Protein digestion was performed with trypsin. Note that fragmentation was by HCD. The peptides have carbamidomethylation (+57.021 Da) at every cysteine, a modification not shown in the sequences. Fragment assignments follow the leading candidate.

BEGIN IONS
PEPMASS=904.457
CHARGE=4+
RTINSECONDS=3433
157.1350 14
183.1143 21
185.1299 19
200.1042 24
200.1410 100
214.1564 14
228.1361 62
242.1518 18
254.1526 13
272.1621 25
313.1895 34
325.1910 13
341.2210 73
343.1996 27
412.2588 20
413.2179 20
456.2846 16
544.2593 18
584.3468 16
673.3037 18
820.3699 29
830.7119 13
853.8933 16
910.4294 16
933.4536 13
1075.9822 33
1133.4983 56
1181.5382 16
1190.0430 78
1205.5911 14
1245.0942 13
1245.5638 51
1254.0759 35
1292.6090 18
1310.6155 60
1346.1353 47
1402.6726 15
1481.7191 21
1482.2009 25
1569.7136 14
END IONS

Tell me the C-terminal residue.
K, that is, lysine.

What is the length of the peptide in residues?
32 residues long.

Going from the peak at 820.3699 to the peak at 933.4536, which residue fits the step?
Observed 113.0837, residue mass 113.0841, matched to leucine or isoleucine (L/I).

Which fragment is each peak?
y3 413.2179
y4 544.2593
y5 673.3037
y6 820.3699
y7 933.4536
y11 1292.6090
y13 1569.7136
y14 2+ 853.8933
y15 2+ 910.4294
y18 2+ 1075.9822
y19 2+ 1133.4983
y20 2+ 1190.0430
y21 2+ 1254.0759
y22 2+ 1310.6155
y23 2+ 1346.1353
y24 2+ 1402.6726
y26 2+ 1481.7191
b2 228.1361
b3 341.2210
b4 412.2588
y20-NH3 2+ 1181.5382
y21-NH3 2+ 1245.5638
a2 200.1410
int LA-CO 157.1350
int LA 185.1299
int AQ 200.1042
int QI-CO 214.1564
int QI 242.1518
int ISA-H2O 254.1526
int ISA 272.1621
int LAQ 313.1895
int SALA 343.1996

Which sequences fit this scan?
NLLAQISALALQLDSEDLHNYSGSQLFEMHEK (99%)

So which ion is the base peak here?
Peak at m/z 200.1410, assigned a2: the first 2 residues (NL), charge 1+, minus CO.

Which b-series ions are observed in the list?
b2, b3 and b4.